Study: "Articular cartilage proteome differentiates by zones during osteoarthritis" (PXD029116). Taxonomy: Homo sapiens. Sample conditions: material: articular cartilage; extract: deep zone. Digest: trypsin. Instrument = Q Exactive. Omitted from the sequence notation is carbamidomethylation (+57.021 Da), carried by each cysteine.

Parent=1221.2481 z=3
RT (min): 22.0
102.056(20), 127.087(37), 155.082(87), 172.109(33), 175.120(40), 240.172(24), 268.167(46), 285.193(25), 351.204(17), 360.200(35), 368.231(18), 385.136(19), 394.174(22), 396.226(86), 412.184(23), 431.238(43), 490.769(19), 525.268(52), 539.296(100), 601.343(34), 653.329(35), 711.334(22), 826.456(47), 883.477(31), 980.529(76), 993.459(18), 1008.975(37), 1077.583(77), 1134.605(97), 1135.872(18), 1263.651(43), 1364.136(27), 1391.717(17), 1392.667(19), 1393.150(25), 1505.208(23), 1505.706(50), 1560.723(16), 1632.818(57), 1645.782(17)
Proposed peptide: AGEPGLQGPAGPP[Oxidation]GEKGEPGDDGPSGAEGPPGPQGLAGQR (confidence 0.35); or another sequence or form (confidence 0.65)
Measured neutral mass: 3660.722 Da
Matched peaks:
m/z 175.120: y1
m/z 360.200: y3
m/z 431.238: y4
m/z 601.343: y6
m/z 826.456: y8
m/z 883.477: y9
m/z 980.529: y10
m/z 490.769: y10 2+
m/z 1077.583: y11
m/z 539.296: y11 2+
m/z 1134.605: y12
m/z 1263.651: y13
m/z 1391.717: y15
m/z 1632.818: y18
m/z 1008.975: y22 2+
m/z 1364.136: y29 2+
m/z 1505.208: y33 2+
m/z 412.184: b5
m/z 525.268: b6
m/z 653.329: b7
m/z 1645.782: b18
m/z 1560.723: y34-NH3 2+
m/z 394.174: b5-H2O
m/z 127.087: int. PG-CO
m/z 155.082: int. PG
m/z 268.167: int. PGL
m/z 385.136: int. PGDD
m/z 396.226: int. PGLQ
m/z 102.056: imm. E
m/z 1505.706: y33 2+ 13C